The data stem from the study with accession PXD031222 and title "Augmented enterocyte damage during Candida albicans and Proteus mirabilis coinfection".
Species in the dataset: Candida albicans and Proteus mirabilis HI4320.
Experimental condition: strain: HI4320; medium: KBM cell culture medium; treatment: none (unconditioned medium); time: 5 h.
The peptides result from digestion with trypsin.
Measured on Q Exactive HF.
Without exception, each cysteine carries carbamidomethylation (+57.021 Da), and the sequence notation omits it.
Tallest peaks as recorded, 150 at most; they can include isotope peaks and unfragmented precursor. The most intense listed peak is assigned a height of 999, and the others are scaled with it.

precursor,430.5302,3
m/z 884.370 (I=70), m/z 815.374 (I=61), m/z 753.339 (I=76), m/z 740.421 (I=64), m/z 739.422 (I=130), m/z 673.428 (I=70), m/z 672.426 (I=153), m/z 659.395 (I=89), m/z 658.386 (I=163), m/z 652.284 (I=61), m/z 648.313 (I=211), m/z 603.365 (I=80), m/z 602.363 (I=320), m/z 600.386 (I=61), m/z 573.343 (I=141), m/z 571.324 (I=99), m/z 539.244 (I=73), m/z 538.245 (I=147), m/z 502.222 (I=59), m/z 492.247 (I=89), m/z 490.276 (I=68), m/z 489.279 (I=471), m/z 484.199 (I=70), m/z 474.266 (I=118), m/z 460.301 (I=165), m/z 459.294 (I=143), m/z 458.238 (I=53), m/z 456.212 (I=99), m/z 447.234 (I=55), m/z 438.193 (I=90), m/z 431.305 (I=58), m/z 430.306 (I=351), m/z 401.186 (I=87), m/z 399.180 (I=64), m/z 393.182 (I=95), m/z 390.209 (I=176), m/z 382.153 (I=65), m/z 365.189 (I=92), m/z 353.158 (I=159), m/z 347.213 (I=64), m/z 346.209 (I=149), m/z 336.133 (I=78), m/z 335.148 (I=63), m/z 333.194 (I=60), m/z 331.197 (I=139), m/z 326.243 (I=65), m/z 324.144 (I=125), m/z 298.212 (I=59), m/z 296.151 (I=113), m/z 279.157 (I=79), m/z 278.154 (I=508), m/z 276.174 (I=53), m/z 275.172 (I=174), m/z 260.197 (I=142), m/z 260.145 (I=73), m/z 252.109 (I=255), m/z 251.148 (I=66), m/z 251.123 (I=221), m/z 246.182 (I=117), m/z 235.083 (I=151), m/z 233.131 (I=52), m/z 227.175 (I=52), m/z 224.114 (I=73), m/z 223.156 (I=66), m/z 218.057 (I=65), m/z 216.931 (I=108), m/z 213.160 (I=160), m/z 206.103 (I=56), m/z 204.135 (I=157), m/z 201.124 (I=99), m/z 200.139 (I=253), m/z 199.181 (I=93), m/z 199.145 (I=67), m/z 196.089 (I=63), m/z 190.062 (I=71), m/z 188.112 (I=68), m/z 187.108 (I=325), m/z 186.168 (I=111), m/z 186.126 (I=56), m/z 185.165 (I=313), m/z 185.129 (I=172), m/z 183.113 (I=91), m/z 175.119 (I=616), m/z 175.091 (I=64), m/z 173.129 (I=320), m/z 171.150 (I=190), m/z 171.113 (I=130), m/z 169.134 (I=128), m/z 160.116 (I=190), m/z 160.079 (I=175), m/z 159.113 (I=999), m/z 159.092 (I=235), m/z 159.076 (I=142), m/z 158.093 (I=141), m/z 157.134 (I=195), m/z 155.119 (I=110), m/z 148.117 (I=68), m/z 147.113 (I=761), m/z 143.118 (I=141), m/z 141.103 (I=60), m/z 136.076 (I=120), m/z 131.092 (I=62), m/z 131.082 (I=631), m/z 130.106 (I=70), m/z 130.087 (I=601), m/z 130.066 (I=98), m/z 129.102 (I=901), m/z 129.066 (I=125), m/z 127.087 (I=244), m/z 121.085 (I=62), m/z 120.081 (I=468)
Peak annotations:
129.066 b2
129.102 y1-H2O
130.087 y1-NH3
130.106 y1-H2O isotope
131.092 y1-NH3 isotope
147.113 y1
148.117 y1 isotope
159.092 imm(W)
260.145 y2-H2O
278.154 y2
279.157 y2 isotope
393.182 y3
456.212 y7-H2O++
492.247 y4
815.374 y6
What it could be:
1. GAMTNHWVDMK | confident
Chemical formula: C55H84N16O16S2; Monoisotopic mass: 1288.5693 Da; Precursor error: -0.4 ppm; Matched intensity: 21%; Backbone bonds with an ion: 6 of 10; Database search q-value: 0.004; Protein match: Formate dehydrogenase-O, major subunit (fdoG, B4F0S4); Position in protein: 210-220
Likely also present: SAMFNHLVSQR, charge 3, m/z 430.55; its peaks: b2 159.076, y1 175.119, y3 390.209, y4 489.279, y5 602.363, y6 739.422